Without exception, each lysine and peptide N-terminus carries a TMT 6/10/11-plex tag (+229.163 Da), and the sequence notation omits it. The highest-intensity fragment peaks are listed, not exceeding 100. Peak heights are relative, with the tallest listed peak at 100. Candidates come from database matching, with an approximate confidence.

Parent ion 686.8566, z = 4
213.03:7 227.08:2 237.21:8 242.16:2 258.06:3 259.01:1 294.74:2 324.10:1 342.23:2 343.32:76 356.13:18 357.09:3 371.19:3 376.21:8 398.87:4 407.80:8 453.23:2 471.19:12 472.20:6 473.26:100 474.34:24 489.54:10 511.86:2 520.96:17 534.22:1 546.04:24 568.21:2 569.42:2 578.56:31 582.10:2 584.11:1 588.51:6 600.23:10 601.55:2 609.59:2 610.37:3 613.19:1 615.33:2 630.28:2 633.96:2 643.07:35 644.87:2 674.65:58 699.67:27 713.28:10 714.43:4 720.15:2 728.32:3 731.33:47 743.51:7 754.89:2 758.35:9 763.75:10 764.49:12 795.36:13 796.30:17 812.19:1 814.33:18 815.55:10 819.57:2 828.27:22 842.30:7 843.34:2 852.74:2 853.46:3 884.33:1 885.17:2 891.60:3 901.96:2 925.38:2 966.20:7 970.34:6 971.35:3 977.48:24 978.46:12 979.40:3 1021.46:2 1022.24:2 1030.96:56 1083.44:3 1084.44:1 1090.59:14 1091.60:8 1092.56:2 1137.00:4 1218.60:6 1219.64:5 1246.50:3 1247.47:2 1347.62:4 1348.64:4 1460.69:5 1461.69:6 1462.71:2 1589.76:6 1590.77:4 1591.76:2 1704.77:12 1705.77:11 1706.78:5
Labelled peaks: y1 = 376.21, y2 = 473.26, y2++ = 237.21, y4++ = 343.32, y5 = 814.33, y7++ = 520.96, y8++ = 578.56, y9++ = 643.07, y10++ = 699.67, y11++ = 763.75, y12++ = 828.27, b3 = 630.28, b6 = 977.48, b7 = 1090.59, b8 = 1218.60, b9 = 1347.62, b9++ = 674.65, b10 = 1460.69, b10++ = 731.33, b11 = 1589.76, b11++ = 795.36, b12 = 1704.77, b15++ = 1030.96, y6-H2O = 925.38, b5-H2O or y5-H2O = 796.30, y2 M+1 = 474.34, b6 M+1 = 978.46, b7 M+1 = 1091.60, b8 M+1 = 1219.64, b9 M+1 = 1348.64, b10 M+1 = 1461.69, b11 M+1 = 1590.77, b12 M+1 = 1705.77
Peptide matches:
  VWDIAYLQEIEDPEEPDPK	very strong
Modified residues: only the fixed ones; Monoisotopic mass: 2743.3998 Da

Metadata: Sample source (organism): Homo sapiens. Sample details: material: nuclear lysate; extract: streptavidin enrichment of biotin-tagged chromatin proteins. Digestion: trypsin. Acquired on LTQ Orbitrap with CID. Fragment masses are of low resolution, good to about 0.5 m/z.